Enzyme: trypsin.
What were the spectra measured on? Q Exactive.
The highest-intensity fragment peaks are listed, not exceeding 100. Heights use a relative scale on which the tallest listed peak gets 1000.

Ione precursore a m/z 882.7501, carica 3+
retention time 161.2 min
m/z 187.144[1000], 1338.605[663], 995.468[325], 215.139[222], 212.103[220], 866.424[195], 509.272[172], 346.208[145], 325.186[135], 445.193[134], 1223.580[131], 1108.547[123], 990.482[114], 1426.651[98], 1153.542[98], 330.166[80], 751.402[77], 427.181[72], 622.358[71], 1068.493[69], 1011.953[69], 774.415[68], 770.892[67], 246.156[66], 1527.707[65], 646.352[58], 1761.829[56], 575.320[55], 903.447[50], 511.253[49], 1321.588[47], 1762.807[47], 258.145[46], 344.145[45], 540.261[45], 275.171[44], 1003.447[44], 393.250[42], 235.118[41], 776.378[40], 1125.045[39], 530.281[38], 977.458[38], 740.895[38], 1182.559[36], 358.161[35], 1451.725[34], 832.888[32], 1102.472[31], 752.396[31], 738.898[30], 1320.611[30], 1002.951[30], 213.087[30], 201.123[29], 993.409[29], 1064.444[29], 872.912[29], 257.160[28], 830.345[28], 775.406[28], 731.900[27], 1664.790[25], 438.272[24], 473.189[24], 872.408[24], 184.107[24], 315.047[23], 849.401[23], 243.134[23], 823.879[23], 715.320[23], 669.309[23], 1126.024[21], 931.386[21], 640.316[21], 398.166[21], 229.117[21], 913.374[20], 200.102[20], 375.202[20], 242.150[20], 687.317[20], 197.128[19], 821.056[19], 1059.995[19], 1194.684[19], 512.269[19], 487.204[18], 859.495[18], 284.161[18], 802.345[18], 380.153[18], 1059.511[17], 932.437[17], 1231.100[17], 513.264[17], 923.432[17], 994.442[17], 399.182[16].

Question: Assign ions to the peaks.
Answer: 246.156 [y2], 375.202 [y3], 575.320 [y5], 646.352 [y6], 774.415 [y7], 903.447 [y8], 990.482 [y9], 1153.542 [y10], 1426.651 [y12], 1527.707 [y13], 1664.790 [y14], 832.888 [y14++], 1761.829 [y15], 1011.953 [y17++], 1068.493 [y18++], 1125.045 [y19++], 398.166 [b4], 511.253 [b5], 872.408 [b15++], 823.879 [y14-H2O++], 872.912 [y15-NH3++], 923.432 [y16-NH3++], 1002.951 [y17-H2O++], 1003.447 [y17-NH3++], 1059.995 [y18-NH3++], 380.153 [b4-H2O]

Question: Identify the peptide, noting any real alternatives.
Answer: DAPNLIC[+57.0215]TPHTSWYSEQASIEAR
Chance of being right: 99%